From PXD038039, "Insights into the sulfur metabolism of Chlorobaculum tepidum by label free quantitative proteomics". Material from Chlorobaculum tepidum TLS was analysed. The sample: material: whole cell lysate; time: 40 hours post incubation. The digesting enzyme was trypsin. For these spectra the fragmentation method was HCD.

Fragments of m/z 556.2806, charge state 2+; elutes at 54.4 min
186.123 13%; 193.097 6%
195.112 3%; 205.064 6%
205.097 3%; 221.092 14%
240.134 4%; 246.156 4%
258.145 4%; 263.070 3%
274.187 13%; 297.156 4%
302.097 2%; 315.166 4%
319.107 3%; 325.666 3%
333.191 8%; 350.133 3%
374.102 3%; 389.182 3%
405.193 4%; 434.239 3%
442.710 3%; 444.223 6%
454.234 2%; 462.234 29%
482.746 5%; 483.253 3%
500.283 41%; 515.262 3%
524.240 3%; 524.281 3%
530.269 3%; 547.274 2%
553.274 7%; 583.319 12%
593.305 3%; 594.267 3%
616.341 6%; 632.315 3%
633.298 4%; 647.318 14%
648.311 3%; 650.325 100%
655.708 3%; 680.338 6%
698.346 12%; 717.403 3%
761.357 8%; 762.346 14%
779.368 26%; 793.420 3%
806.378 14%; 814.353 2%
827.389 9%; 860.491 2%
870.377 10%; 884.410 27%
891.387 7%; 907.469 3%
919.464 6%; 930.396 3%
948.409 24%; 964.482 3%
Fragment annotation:
553.274  y5
650.325  y6 +P
325.666  y6^2
907.469  y8 +KE
454.234  y8^2
964.482  y9 +G
482.746  y9^2
205.097  b2 +FG
333.191  b3 +K
462.234  b4 +E
779.368  b7 +PGY
632.315  y6-H2O
633.298  y6-NH3
444.223  b4-H2O
761.357  b7-H2O
762.346  b7-NH3
434.239  a4
547.274  prec-H2O^2
186.123  internal GK
193.097  internal GY-CO
221.092  internal GY
240.134  internal KE-H2O
258.145  internal KE
297.156  internal GKE-H2O
315.166  internal GKE
389.182  internal PGYA
Top candidate: FGKEPGYASR
Confidence: 0.99
Elemental formula: C50H74N14O15; Calculated mass: 1110.5458 Da; Mass error: +0.8 ppm; Source protein: ABC transporter, ATP-binding protein (CT2105, Q8KAQ1); Location: 65-74; Species: Chlorobaculum tepidum; Neutral mass: 1110.547 Da; Order not shown by the fragments: G6-Y7, A8-R10